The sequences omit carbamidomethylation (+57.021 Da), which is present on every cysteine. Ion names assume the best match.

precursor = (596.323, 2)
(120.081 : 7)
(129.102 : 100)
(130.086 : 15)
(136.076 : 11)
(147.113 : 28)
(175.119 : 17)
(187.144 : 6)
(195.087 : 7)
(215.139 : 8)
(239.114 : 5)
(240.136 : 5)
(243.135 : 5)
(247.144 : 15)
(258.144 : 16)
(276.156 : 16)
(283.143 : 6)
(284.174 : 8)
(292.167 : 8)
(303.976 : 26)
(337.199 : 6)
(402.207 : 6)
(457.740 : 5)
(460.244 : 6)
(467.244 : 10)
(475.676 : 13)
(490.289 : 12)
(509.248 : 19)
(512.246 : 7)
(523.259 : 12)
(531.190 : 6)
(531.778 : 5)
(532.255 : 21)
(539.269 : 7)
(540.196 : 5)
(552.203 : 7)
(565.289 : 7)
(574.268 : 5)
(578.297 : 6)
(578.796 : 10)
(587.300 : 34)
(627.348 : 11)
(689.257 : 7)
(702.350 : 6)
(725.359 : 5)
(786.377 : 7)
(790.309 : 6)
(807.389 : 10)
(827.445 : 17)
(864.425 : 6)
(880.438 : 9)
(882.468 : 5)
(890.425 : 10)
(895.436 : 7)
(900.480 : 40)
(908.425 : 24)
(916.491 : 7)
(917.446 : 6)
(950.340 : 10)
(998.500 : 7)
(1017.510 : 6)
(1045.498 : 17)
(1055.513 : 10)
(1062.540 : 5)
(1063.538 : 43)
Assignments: 147.113 [y1 +K]; 276.156 [y2 +E]; 490.289 [y4 +TI]; 627.348 [y5 +H]; 900.480 [y8 +SSV]; 1063.538 [y9 +Y]; 292.167 [b2 +KY]; 702.350 [b6]; 402.207 [b7 2+ +T]; 916.491 [b8 +I]; 129.102 [y1-H2O]; 130.086 [y1-NH3]; 258.144 [y2-H2O]; 882.468 [y8-H2O]; 786.377 [b7-NH3]; 136.076 [Imm-Y]
Peptide call: KYSSVHTIEK (99%)
PTMs: none; Molecular formula: C53H86N14O17; Share of listed intensity explained: 41%; Cleavages seen: 7 of 9; Measured neutral mass: 1190.631 Da; Order taken from the database: S3-V5

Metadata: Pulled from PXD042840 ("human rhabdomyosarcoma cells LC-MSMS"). Organism: Homo sapiens. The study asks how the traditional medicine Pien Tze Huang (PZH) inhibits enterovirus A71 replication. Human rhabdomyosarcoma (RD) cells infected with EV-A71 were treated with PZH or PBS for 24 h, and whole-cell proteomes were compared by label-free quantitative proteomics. Recorded for this sample: strain: RD cell line; EV-A71 strain H; material: cells; medium: DMEM with 2% FBS; treatment: EV-A71 infection + Pien Tze Huang; dose: 20 µg/mL Pien Tze Huang; MOI 0.01; time: 24 h. Enzyme: trypsin. Acquisition: HCD on Q Exactive HF.